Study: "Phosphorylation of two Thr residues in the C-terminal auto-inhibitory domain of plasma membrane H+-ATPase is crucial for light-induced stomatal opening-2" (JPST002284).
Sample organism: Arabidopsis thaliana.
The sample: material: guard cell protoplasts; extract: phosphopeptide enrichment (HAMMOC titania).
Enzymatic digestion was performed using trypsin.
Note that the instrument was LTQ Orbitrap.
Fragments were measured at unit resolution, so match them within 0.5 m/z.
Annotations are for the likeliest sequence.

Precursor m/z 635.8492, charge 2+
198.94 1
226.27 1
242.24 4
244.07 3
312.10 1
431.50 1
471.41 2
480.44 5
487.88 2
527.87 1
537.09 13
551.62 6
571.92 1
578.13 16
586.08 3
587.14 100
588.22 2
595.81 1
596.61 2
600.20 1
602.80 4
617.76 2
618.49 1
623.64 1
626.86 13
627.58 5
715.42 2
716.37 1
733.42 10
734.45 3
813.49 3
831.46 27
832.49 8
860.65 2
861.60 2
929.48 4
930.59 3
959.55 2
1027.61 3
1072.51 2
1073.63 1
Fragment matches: {"587.14": "p-H3PO4 2+", "831.46": "y7", "626.86": "p-H2O 2+", "537.09": "y9 2+", "733.42": "y7-H3PO4", "832.49": "y7 isotope", "480.44": "y8 2+", "929.48": "b9-H3PO4", "244.07": "y2", "813.49": "y7-H2O", "930.59": "b9-H3PO4 isotope", "1027.61": "b9", "959.55": "y8", "487.88": "y9-H3PO4 2+", "1072.51": "y9", "861.60": "y8-H3PO4"}
Candidate: VVLKPVSHS(+79.97)PK
Confidence in the match: 90%
Runners-up: VVLKPVS(+79.97)HSPK (5%)
Modifications: phosphorylation on S9; Formula: C55H96N15O17P; Theoretical neutral mass: 1269.6846 Da; Share of listed intensity explained: 75%; Observed mass: 1269.684 Da